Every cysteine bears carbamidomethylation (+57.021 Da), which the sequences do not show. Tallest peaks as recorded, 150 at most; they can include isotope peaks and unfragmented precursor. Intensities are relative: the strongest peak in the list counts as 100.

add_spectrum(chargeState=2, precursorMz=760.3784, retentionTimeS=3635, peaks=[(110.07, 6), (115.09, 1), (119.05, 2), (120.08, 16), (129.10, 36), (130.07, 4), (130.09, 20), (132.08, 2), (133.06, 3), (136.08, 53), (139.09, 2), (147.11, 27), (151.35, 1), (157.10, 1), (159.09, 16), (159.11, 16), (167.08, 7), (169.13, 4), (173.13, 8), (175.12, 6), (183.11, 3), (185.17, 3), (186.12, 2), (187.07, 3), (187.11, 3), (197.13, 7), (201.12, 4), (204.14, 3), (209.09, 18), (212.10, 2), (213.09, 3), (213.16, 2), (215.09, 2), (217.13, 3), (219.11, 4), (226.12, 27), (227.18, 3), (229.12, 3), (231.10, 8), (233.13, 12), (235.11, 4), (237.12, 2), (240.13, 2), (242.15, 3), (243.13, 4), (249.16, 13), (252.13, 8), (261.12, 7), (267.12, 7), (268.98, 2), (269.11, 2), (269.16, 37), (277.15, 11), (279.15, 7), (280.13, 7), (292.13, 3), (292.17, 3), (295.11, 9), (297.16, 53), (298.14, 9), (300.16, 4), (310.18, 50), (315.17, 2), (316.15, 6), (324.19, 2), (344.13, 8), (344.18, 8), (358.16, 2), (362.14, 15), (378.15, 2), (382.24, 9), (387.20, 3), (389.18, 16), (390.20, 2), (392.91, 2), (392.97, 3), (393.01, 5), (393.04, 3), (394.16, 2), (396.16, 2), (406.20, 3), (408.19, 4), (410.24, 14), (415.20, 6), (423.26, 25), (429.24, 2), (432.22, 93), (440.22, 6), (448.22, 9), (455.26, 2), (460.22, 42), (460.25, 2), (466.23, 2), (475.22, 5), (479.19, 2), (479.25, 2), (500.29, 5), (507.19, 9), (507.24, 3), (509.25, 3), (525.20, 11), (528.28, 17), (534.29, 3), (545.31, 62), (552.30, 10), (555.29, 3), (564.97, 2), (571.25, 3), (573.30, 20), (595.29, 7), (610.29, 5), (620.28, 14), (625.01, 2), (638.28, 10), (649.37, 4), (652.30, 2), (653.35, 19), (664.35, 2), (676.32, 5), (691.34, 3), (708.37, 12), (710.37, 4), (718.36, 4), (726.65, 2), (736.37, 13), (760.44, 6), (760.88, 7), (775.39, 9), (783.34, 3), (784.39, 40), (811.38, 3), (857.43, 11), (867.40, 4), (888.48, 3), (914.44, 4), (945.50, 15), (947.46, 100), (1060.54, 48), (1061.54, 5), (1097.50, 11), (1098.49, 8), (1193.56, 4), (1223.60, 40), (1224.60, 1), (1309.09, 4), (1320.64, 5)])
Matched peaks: y1 147.11 | y2 310.18 | y3 423.26 | y4 552.30 | y5 653.35 | y6 784.39 | y7 947.46 | y8 1060.54 | y9 1223.60 | b2 226.12 | b3 297.16 | b4 460.22 | b5 573.30 | b6 736.37 | b7 867.40 | b9 1097.50 | y1-H2O 129.10 | y1-NH3 130.09 | y2-H2O 292.17 | y4-H2O 534.29 | b2-NH3 209.09 | b3-H2O 279.15 | b3-NH3 280.13 | b5-H2O 555.29 | b6-H2O 718.36 | b10-NH3 1193.56 | a3 269.16 | a4 432.22 | a5 545.31 | a6 708.37 | internal TE-H2O 213.09 | internal TE 231.10 | internal AY 235.11 | internal EI 243.13 | internal YL-CO 249.16 | internal YM-CO 267.12 | internal YL 277.15 | internal YM 295.11 | internal MTE-H2O 344.13 | internal TEI 344.18 | internal MTE 362.14 | internal YMT-H2O 378.15 | internal YMT 396.16 | internal EIY 406.20 | internal YLY 440.22 | internal MTEI 475.22 | internal TEIY 507.24 | internal LYMT 509.25 | internal YMTE 525.20 | imm. Y 136.08 | y8 isotope 1061.54 | y9 isotope 1224.60
Interpretation: KN(-17.03)AYLYMTEIYK
Estimated confidence: moderate
Precursor neutral mass: 1518.742 Da

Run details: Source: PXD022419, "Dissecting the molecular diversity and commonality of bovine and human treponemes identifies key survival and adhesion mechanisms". The peptides come from proteins digested with trypsin. MS instrument: Q Exactive.